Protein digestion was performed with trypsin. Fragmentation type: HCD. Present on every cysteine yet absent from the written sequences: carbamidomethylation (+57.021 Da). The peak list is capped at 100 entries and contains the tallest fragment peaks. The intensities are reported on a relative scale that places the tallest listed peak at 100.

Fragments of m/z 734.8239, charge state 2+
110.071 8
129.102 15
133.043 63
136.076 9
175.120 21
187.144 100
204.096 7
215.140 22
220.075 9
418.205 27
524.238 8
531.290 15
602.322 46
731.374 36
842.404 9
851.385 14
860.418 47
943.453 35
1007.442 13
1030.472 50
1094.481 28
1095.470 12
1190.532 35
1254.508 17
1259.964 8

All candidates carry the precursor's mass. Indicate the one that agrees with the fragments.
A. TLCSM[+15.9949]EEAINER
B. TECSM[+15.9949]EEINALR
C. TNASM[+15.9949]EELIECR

A, namely TLCSM[+15.9949]EEAINER. Ion matches (b and y): 10 for A, 1 for B and 2 for C.

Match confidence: confident
Labelled peaks: 133.04 C(cam) immonium, 175.12 y1, 187.14 a2, 215.14 b2, 418.21 y3, 531.29 y4, 602.32 y5, 731.37 y6, 842.40 y7-18, 860.42 y7, 943.45 y8-64, 1007.44 y8, 1094.48 y9, 1254.51 y10